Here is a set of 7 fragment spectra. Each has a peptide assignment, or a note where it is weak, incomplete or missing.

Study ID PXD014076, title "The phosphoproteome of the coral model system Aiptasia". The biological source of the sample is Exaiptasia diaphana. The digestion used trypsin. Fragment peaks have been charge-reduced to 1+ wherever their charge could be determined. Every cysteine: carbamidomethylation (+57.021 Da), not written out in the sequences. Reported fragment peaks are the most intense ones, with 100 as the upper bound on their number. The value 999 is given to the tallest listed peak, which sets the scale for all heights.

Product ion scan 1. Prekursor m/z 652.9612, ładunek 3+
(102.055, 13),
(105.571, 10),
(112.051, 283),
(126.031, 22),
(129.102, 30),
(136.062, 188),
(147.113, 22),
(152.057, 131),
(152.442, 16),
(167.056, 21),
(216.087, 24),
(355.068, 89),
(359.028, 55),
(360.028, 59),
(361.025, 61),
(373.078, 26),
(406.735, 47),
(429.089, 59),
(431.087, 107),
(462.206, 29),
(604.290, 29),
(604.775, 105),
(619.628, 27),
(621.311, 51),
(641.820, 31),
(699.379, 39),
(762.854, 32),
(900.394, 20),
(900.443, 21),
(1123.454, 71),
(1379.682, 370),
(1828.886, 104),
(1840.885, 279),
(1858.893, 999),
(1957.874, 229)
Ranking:
1. SS[Phospho]VSHPPDEEIHVQSTK (possible)
2. S[Phospho]SVSHPPDEEIHVQSTK (unlikely)
3. SSVS[Phospho]HPPDEEIHVQSTK (unlikely)
Protein: Tight junction protein ZO-1-like (A0A913X555) | Neutral mass: 1955.862 Da
Matched peaks under the best match:
m/z 102.055: immonium E
m/z 129.102: y1-H2O
m/z 147.113: y1
m/z 406.735: y7^2
m/z 641.820: y11^2
m/z 699.379: y6
m/z 762.854: b14-H3PO4^2
m/z 1379.682: y12

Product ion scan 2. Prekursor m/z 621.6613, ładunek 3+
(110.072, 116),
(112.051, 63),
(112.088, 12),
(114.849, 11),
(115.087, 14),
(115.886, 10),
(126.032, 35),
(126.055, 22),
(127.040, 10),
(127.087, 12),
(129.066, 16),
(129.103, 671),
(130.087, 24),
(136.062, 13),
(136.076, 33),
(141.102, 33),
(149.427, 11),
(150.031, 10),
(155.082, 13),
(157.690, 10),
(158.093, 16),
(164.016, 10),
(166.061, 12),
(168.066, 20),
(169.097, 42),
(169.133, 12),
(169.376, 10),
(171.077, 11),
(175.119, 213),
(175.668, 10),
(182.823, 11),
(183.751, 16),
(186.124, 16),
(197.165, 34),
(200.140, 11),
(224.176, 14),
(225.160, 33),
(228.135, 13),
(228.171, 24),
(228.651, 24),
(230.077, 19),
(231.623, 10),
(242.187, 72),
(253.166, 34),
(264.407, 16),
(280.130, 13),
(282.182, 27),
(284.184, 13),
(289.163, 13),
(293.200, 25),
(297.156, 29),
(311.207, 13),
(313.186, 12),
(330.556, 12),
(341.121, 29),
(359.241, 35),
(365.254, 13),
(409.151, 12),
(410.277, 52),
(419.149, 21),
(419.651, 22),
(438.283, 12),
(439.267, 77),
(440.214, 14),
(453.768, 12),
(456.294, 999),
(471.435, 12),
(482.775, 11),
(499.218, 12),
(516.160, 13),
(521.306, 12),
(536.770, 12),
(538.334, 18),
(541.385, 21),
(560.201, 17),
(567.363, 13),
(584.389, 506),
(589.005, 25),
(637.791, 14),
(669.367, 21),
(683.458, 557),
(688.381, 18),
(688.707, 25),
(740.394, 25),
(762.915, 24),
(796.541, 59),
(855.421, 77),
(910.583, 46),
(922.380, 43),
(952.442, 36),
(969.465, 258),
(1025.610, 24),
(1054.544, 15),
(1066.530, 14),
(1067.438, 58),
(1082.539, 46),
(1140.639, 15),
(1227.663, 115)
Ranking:
1. KIS[Phospho]VQSDDNIVKPALR (probable)
2. KISVQS[Phospho]DDNIVKPALR (unlikely)
Share of listed intensity explained: 66% | Cleavages seen: 11 of 15 | Protein: Integrin-alpha FG-GAP repeat-containing protein 2 (A0A913WWU8) | Neutral mass: 1861.962 Da
Matched peaks under the best match:
m/z 112.088: immonium R-NH3
m/z 141.102: internal-PA-CO
m/z 158.093: y1-NH3
m/z 169.097: internal-PA
m/z 175.119: y1
m/z 200.140: internal-VQ-CO
m/z 224.176: b2-H2O
m/z 225.160: b2-NH3
m/z 228.135: internal-VQ
m/z 228.171: internal-VK
m/z 228.651: y4^2
m/z 230.077: internal-DN
m/z 242.187: b2
m/z 282.182: internal-PAL
m/z 284.184: y5-NH3^2
m/z 311.207: b3-H3PO4
m/z 313.186: b6-H3PO4^2
m/z 359.241: y3
m/z 410.277: b4-H3PO4
m/z 438.283: y4-H2O
m/z 439.267: y4-NH3
m/z 456.294: y4
m/z 538.334: b5-H3PO4
m/z 567.363: y5-NH3
m/z 584.389: y5
m/z 589.005: p-H3PO4^3
m/z 669.367: y12-H2O^2
m/z 683.458: y6
m/z 740.394: b7-H3PO4
m/z 796.541: y7
m/z 855.421: b8-H3PO4
m/z 910.583: y8
m/z 969.465: b9-H3PO4
m/z 1025.610: y9
m/z 1067.438: b9
m/z 1140.639: y10
m/z 1227.663: y11

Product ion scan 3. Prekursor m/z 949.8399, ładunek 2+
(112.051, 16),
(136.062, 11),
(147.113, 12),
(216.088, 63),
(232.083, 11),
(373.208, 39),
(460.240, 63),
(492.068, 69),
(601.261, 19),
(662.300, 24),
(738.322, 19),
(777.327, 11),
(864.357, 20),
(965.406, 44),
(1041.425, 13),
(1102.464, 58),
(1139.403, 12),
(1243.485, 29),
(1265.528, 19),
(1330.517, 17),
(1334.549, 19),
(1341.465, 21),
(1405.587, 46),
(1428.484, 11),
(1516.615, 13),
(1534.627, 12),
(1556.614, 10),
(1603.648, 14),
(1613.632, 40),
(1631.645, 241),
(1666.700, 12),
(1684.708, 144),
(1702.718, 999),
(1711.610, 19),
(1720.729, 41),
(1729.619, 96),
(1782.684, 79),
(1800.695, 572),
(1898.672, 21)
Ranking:
1. VS[Phospho]EAS[Phospho]YHTSDSDSPEK (probable)
Share of listed intensity explained: 14% | Cleavages seen: 9 of 15 | Protein: START domain-containing protein (A0A913YAM3) | Neutral mass: 1897.665 Da
Matched peaks:
m/z 147.113: y1
m/z 373.208: y3
m/z 460.240: y4
m/z 662.300: y6
m/z 777.327: y7
m/z 864.357: y8
m/z 965.406: y9
m/z 1102.464: y10
m/z 1139.403: b10-H3PO4
m/z 1265.528: y11
m/z 1334.549: y12-H3PO4
m/z 1341.465: b12-H3PO4
m/z 1405.587: y13-H3PO4
m/z 1428.484: b13-H3PO4
m/z 1534.627: y14-H3PO4
m/z 1898.672: p

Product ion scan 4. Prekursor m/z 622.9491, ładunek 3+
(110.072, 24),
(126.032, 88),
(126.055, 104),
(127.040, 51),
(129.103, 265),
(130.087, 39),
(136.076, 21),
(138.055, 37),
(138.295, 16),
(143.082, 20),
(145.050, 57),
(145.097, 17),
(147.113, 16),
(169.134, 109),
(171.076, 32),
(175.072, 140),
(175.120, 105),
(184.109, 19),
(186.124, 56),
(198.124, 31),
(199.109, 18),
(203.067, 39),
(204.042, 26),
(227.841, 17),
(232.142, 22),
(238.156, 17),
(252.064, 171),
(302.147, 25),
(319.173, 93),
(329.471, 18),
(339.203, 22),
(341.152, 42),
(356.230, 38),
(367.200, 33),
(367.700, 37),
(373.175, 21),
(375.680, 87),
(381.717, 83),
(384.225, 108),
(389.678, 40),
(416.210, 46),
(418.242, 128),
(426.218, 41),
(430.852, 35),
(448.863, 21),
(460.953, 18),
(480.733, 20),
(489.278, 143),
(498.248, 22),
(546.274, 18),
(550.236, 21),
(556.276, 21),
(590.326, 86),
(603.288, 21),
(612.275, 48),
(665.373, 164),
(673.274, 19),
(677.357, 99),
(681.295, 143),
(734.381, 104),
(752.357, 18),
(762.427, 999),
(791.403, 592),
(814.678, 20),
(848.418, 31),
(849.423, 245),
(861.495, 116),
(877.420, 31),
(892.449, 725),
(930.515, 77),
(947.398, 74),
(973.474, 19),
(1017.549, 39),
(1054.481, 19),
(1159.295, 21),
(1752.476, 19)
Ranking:
1. DSGKSHS[Phospho]PVTGGSTAVSGR (confident)
Share of listed intensity explained: 42% | Cleavages seen: 12 of 18 | Neutral mass: 1865.825 Da
Matched peaks:
m/z 110.072: immonium H
m/z 175.072: a2
m/z 175.120: y1
m/z 186.124: internal-GK
m/z 203.067: b2
m/z 232.142: y2
m/z 302.147: y3-NH3
m/z 319.173: y3
m/z 341.152: b7-H3PO4^2
m/z 389.678: b8-H3PO4^2
m/z 418.242: y4
m/z 489.278: y5
m/z 590.326: y6
m/z 612.275: b6
m/z 677.357: y7
m/z 681.295: b7-H3PO4
m/z 734.381: y8
m/z 791.403: y9
m/z 877.420: b9-H3PO4
m/z 892.449: y10

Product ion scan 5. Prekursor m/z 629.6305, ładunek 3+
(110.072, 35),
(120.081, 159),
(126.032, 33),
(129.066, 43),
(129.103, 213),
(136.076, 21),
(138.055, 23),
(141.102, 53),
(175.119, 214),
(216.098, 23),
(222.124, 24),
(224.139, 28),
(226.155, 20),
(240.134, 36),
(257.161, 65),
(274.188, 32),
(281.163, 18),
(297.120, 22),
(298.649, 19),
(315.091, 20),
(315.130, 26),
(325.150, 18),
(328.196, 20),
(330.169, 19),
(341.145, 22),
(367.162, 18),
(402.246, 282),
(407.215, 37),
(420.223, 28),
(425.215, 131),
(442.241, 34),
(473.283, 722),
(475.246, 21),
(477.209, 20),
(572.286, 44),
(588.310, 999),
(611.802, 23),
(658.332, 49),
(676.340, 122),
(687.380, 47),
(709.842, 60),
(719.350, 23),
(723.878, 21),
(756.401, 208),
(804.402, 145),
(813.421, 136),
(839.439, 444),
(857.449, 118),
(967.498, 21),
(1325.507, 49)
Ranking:
1. KQANFSQQTS[Phospho]VDAGAVR (probable)
2. KQANFSQQT[Phospho]SVDAGAVR (unlikely)
Share of listed intensity explained: 71% | Cleavages seen: 11 of 16 | Protein: EF-hand domain-containing protein (A0A913WUP8) | Neutral mass: 1885.870 Da
Matched peaks under the best match:
m/z 120.081: b2-H2O^2
m/z 129.066: internal-AG
m/z 175.119: y1
m/z 216.098: internal-SQ
m/z 240.134: b2-NH3
m/z 257.161: b2
m/z 274.188: y2
m/z 315.130: internal-DAGA
m/z 328.196: b3
m/z 402.246: y4
m/z 425.215: b4-NH3
m/z 442.241: b4
m/z 473.283: y5
m/z 477.209: internal-NFSQ
m/z 572.286: b5-NH3
m/z 588.310: y6
m/z 658.332: b6-H2O
m/z 676.340: b6
m/z 687.380: y7
m/z 756.401: y8-H3PO4
m/z 804.402: b7
m/z 857.449: y9-H3PO4

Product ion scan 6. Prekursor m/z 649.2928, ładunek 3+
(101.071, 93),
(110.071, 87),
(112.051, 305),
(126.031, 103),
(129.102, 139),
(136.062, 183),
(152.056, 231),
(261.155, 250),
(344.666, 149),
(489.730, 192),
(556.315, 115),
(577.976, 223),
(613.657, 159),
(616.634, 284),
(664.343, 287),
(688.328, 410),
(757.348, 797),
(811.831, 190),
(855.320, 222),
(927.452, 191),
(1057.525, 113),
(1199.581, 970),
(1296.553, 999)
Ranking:
1. TQHSPIQEGIS[Phospho]PSQDNK (probable)
Share of listed intensity explained: 46% | Cleavages seen: 5 of 16 | Protein: dCMP deaminase (A0A913XIQ5) | Neutral mass: 1944.857 Da
Matched peaks:
m/z 101.071: immonium Q
m/z 110.071: immonium H
m/z 129.102: y1-H2O
m/z 261.155: y2
m/z 344.666: y6^2
m/z 489.730: b9^2
m/z 616.634: p-H3PO4^3
m/z 664.343: b6
m/z 688.328: y6
m/z 757.348: y7-H3PO4
m/z 855.320: y7
m/z 927.452: y9-H3PO4

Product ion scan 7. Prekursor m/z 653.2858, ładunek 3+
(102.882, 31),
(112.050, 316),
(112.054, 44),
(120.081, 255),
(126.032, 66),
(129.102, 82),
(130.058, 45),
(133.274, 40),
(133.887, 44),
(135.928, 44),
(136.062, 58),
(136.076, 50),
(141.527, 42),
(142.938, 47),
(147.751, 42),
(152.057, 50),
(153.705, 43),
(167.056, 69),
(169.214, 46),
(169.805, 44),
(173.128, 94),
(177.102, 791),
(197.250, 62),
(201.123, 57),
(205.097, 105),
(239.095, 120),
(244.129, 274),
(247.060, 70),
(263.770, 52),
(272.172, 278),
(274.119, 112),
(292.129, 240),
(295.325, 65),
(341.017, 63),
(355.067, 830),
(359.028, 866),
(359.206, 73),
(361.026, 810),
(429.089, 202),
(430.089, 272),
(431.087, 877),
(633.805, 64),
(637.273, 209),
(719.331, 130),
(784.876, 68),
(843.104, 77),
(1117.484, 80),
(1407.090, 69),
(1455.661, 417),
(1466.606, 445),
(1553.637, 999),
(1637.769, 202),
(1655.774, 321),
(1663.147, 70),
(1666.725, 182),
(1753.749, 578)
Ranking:
1. GFSLSSQGHYQEPT[Phospho]SPR (possible)
2. GFSLSSQGHYQEPTS[Phospho]PR (possible)
Neutral mass: 1956.836 Da
Matched peaks under the best match:
m/z 120.081: immonium F
m/z 136.076: immonium Y
m/z 173.128: internal-SL-CO
m/z 177.102: a2
m/z 201.123: internal-SL
m/z 205.097: b2
m/z 272.172: y2
m/z 274.119: b3-H2O
m/z 292.129: b3
m/z 359.206: y3
m/z 637.273: y5
m/z 784.876: y14-H3PO4^2
m/z 1455.661: y13-H3PO4
m/z 1466.606: y12
m/z 1553.637: y13
m/z 1655.774: y15-H3PO4
m/z 1666.725: y14
m/z 1753.749: y15